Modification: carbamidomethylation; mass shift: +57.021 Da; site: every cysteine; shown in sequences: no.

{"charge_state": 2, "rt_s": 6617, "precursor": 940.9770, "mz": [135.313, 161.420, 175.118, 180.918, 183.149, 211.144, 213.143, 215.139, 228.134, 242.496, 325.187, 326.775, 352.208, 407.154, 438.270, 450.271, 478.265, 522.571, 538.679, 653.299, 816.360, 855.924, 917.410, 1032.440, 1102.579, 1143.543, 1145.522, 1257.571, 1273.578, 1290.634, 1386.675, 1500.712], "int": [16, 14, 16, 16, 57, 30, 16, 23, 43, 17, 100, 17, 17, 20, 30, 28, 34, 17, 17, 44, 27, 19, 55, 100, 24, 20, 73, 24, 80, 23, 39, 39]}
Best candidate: GLPLNLQIDTYSYNNR
Confidence: confident
Modified residues: none
Elemental formula: C83H129N23O27
Monoisotopic mass: 1879.9428 Da
Error: -1.8 ppm
Explained intensity: 72%
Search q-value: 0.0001
Protein's organism: Sparus aurata
Observed mass: 1879.939 Da
Residues the ladder does not order: G1-L2, P3-L4, S12-N15
Matched peaks: y1 = 175.118; y5 = 653.299; y6 = 816.360; y7 = 917.410; y8 = 1032.440; y9 = 1145.522; y10 = 1273.578; y11 = 1386.675; y12 = 1500.712; y14++ = 855.924; b5-NH3 = 478.265; internal LP-CO = 183.149; internal LP = 211.144; internal LN = 228.134; internal PLN = 325.187; internal LPLN = 438.270

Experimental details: Organism: Sparus aurata. Conditions of this sample: material: skin mucus; treatment: hypoxia. Enzymatic digestion was performed using trypsin. MS used: Q Exactive.